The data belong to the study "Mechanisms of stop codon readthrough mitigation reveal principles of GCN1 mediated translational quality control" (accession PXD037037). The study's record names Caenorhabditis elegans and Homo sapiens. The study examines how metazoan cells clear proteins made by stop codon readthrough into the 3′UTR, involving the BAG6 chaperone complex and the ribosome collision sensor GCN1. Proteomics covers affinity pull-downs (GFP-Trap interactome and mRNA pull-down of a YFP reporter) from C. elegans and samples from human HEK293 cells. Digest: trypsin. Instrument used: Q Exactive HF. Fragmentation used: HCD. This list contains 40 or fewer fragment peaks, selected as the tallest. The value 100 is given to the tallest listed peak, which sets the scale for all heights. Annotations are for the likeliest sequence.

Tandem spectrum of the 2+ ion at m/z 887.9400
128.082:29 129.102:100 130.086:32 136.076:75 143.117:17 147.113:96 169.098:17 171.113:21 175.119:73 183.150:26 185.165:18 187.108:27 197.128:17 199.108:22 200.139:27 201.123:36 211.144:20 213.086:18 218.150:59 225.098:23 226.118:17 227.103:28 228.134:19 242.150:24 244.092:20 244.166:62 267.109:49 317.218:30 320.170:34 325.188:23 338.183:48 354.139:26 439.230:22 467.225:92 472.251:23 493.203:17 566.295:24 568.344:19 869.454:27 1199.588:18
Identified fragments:
- y1, 147.113
- y2, 218.150
- y3, 317.218
- b2, 201.123
- b3, 338.183
- b4, 467.225
- b5, 566.295
- y1-H2O, 129.102
- y1-NH3, 130.086
- y2-H2O, 200.139
- b3-H2O, 320.170
- a4, 439.230
- int(SHE), 354.139
Best match: LSHEVGW[Dioxidation]QFQDVVAK
Chance of being right: 0.80
Could also be: none in contention
Precursor neutral mass: 1773.865 Da